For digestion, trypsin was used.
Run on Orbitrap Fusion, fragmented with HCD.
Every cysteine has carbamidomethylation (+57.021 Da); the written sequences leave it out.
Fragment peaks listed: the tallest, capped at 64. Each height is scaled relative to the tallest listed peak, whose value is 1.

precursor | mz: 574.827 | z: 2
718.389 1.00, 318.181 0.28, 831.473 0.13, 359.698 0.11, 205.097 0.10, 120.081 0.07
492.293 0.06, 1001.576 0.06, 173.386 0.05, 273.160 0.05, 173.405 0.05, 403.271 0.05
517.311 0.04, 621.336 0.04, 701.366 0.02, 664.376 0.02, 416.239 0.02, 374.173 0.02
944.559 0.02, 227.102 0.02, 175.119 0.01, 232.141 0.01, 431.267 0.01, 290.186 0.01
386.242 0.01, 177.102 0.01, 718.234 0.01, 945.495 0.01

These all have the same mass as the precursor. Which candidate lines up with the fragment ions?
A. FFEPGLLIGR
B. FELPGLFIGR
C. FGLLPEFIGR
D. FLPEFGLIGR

Which one? C, FGLLPEFIGR.

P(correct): 0.99
Peak annotations:
120.08  F immonium
175.12  y1+
177.10  a2+
205.10  b2+
227.10  PE internal
232.14  y2+
290.19  a3+
318.18  b3+
359.70  y6++
374.17  PEF internal
403.27  a4+
416.24  y7++
431.27  b4+
492.29  y4+
621.34  y5+
701.37  y6-NH3+
718.39  y6+
831.47  y7+
944.56  y8+
1001.58  y9+